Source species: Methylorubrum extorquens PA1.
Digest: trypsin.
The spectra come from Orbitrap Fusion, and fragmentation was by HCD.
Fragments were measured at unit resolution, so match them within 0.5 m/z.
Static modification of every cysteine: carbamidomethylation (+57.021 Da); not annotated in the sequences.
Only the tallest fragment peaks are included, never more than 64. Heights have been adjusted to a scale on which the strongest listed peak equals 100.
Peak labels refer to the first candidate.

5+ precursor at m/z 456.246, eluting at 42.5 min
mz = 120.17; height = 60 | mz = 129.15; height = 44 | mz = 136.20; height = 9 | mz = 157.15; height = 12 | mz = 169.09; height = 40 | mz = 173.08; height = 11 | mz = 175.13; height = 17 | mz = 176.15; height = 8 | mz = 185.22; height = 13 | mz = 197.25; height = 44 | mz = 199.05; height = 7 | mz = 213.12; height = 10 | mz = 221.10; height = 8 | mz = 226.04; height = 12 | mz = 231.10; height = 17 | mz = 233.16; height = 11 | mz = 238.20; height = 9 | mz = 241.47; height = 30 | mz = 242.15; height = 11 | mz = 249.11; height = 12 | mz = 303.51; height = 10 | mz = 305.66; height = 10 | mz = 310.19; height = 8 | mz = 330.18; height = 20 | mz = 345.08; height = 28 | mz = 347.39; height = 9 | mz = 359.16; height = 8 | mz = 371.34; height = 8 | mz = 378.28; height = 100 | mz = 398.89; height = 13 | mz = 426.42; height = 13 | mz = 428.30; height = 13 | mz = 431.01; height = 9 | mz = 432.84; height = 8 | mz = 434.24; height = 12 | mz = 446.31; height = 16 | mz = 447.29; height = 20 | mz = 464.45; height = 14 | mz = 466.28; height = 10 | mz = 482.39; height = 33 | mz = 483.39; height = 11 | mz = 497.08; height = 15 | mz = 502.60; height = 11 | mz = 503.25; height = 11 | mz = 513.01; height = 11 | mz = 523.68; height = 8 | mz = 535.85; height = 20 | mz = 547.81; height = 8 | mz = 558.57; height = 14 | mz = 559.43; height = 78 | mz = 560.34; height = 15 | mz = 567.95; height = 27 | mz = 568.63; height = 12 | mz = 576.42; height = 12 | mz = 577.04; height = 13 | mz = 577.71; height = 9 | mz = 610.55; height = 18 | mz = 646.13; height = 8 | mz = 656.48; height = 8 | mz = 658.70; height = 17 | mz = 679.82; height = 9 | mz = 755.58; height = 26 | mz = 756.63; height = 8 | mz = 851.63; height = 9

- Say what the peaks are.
  y1 175.13, y3 345.08, y4 482.39, y5 610.55, y10^2 577.04, y15^2 851.63, b2 249.11, b5 576.42, y1-18 157.15, b3-18 330.18, a2 221.10, immonium F 120.17, y4 isotope 483.39

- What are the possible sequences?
  FTVIDPVDTHKDLADKHGLR
Confidence in the match: 99%

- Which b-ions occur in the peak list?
  b2 and b5.

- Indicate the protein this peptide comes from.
  Homospermidine synthase (BK022_15140, A0A1S1P7Z3), residues 46 to 65 (shared; other genes: 1).

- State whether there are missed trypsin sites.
  Missed cleavages: 2; C-terminal to K11 and K16.

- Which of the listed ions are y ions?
  y1, y3, y4, y5, y10 and y15.